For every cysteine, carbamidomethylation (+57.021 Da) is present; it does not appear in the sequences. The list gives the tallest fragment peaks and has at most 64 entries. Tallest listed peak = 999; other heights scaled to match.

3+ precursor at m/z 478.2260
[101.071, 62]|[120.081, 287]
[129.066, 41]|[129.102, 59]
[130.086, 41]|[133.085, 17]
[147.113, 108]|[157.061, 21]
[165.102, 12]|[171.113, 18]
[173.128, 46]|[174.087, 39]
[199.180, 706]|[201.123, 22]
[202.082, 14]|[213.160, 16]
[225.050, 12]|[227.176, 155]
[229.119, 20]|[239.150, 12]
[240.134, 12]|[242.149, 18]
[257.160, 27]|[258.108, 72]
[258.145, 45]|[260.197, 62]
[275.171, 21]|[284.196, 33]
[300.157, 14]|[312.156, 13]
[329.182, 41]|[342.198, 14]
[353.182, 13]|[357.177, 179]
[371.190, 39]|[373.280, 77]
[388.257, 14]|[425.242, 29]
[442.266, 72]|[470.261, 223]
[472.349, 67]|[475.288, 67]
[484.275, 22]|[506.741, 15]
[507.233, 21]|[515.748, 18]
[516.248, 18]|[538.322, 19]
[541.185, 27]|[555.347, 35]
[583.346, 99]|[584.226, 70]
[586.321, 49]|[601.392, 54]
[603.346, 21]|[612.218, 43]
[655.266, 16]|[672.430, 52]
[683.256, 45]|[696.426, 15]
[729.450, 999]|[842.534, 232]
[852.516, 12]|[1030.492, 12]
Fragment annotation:
imm(F)	120.081
y1	147.113
a6	584.226
y4	475.288
imm(Q)	101.071
y1-H2O	129.102
y5-NH3	586.321
y2-NH3	258.145
b7	683.256
b6	612.218
y1-NH3	130.086
a2	174.087
y2-H2O	257.160
b5	541.185
y2	275.171
y9-H2O²⁺	507.233
y5	603.346
y9²⁺	516.248
a7	655.266
b2	202.082
y3	388.257
Candidate sequences:
1. NSSIDAAFQSLQK with an aluminium ion in place of three protons (+23.958 Da) (unlocalised) | 75%

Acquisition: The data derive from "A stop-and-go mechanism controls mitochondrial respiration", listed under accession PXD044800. The sample was taken from Saccharomyces cerevisiae. The study asks how assembly of respiratory complex IV and ATP synthase (complex V) is coordinated in yeast mitochondria, identifying the protein Mra1 as a brake on complex IV assembly. Mitochondria from wild-type and knockout yeast were analysed by complexome profiling (blue-native gel slices) and by differential label-free proteomics of triplicate mitochondrial preparations. Sample conditions: material: mitochondria. Enzyme used for proteolysis: trypsin. The spectra were recorded on Orbitrap Exploris 480.